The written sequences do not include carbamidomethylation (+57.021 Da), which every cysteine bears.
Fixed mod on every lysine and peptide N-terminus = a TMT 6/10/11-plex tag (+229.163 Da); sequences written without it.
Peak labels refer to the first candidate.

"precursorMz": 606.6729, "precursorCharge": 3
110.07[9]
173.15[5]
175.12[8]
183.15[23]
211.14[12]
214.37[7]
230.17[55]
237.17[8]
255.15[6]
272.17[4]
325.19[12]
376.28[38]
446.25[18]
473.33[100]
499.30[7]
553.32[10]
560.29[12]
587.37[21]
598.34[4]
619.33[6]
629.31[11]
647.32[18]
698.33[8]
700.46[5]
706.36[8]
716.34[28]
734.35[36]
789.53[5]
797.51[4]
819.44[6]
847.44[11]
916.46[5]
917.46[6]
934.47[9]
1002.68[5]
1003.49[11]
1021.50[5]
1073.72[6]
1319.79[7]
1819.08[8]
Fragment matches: 183.15 -> internal PL-CO | 211.14 -> internal PL | 230.17 -> whole tag | 237.17 -> y2++ | 325.19 -> internal PLN | 376.28 -> y1 | 446.25 -> b2 | 473.33 -> y2 | 560.29 -> b3 | 587.37 -> y3 | 619.33 -> a4 | 629.31 -> b4-H2O | 647.32 -> b4 | 700.46 -> y4 | 706.36 -> a5 | 716.34 -> b5-H2O | 734.35 -> b5 | 797.51 -> y5 | 819.44 -> a6 | 847.44 -> b6 | 916.46 -> b7-H2O | 934.47 -> b7 | 1003.49 -> b8-H2O | 1021.50 -> b8
Sequence: TDNSSLSSPLNPK
ID confidence: 99%
Elemental formula: C72[13C]8H134N18[15N]2O27
Monoisotopic mass: 1816.9936 Da
Precursor error: +1.8 ppm
Share of listed intensity explained: 81%
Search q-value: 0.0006
Protein match: Tyrosine-protein kinase BAZ1B (BAZ1B, Q9UIG0)
Species: Homo sapiens
Order not shown by the fragments: T1-D2

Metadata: The specimen is from Homo sapiens. Sample details: strain: iPSC line with NKX2-1 GFP and SFTPC tdTomato reporters; material: iPSC-derived alveolar epithelial type 2 cells; genotype: doxycycline-inducible KRAS G12D in AAVS1; extract: whole proteome; tmt mix: doxycycline vs vehicle. Enzymatic digestion was performed using trypsin. For these measurements the instrument was Q Exactive HF-X. Note that fragments of known charge are reported as if singly charged.